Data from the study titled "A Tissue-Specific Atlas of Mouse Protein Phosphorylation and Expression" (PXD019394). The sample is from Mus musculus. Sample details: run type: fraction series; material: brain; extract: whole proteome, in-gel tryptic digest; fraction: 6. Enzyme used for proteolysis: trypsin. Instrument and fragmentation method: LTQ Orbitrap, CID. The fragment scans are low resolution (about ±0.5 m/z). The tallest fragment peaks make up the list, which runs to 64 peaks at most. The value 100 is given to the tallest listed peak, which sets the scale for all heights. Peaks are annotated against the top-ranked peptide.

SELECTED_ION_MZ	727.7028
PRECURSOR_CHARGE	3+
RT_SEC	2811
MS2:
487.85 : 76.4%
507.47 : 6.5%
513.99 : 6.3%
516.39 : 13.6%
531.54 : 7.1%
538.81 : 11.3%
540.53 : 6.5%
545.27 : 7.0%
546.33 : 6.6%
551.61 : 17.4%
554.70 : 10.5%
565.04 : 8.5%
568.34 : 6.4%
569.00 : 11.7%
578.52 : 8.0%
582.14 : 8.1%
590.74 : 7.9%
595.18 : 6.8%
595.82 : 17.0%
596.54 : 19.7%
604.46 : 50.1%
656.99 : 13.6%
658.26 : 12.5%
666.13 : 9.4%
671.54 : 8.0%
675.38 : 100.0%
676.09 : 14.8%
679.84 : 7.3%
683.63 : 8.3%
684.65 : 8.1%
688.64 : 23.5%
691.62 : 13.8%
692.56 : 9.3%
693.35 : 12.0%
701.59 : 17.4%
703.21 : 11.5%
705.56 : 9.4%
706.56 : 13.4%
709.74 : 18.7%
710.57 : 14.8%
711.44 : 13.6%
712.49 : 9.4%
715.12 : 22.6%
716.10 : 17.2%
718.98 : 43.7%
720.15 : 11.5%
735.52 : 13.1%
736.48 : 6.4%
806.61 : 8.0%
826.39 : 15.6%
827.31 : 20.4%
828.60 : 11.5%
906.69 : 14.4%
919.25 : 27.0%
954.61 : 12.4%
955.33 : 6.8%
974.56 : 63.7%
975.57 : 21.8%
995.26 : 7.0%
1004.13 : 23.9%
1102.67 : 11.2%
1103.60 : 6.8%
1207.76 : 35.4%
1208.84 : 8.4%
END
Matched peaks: 974.56 (y10), 487.85 (y10^2+), 1102.67 (y12 +GA), 658.26 (y14^2+ +NV), 540.53 (b11^2+), 569.00 (b12^2+ +G), 1207.76 (b13 +A), 604.46 (b13^2+), 688.64 (b15^2+ +PA), 919.25 (b20^2+), 954.61 (b21^2+ +A), 1004.13 (b22^2+ +V), 735.52 (b8 or y7), 975.57 (y10 iso1), 1103.60 (y12 iso1), 1208.84 (b13 iso1)
Possible sequences: {"GGLHTVAVMNVGAPAAGM(ox)N(deam)AAVR": "90%"}
Calculated monoisotopic mass: 2180.0830 Da; Matched intensity: 38%; Backbone bonds with an ion: 8 of 22; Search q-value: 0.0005; Neutral mass: 2180.087 Da; Order not fixed by the main ion series: G1-M9, N10-V11, P14-A15, A16-A20